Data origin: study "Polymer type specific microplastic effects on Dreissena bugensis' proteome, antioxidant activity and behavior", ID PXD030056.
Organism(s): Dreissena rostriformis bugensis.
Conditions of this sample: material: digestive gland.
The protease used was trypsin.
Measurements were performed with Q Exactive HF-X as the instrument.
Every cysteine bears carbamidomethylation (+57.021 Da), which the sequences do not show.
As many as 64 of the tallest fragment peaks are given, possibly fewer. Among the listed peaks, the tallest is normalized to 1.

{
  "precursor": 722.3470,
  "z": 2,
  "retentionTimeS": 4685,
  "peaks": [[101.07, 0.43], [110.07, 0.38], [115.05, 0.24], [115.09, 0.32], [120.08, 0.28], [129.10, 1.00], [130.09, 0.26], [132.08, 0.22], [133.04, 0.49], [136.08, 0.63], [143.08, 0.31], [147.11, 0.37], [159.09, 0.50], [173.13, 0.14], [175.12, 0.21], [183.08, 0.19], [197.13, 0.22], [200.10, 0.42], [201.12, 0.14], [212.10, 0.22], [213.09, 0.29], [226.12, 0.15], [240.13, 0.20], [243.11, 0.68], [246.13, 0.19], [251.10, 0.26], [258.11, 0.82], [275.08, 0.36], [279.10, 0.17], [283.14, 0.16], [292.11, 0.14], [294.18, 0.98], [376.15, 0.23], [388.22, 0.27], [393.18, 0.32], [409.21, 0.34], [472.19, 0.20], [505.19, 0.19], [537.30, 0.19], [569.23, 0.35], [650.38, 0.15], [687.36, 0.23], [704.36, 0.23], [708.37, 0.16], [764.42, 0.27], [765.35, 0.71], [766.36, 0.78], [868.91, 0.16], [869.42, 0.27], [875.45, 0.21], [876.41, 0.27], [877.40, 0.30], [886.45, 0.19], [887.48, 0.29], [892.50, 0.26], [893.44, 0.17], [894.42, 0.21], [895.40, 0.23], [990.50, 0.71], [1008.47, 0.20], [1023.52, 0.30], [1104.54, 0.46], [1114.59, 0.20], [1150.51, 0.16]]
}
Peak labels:
147.11  y1 +K
294.18  y2 +F
409.21  y3 +D
537.30  y4 +K
650.38  y5 +L
764.42  y6 +N
892.50  y7 +Q
1023.52  y8 +M
143.08  b2 +AA
258.11  b3 +D
1150.51  b10
129.10  y1-18
130.09  y1-17
875.45  y7-17
115.09  a2
101.07  imm Q
120.08  imm F
136.08  imm Y
Peptide candidates: {"AADYMQNLKDFK": "99%"}
PTMs: none
Chemical formula: C64H98N16O20S
Calculated mass: 1442.6864 Da
Precursor error: -4.8 ppm
Explained intensity: 35%
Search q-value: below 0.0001
Measured neutral mass: 1442.679 Da
Order not fixed by the main ion series: none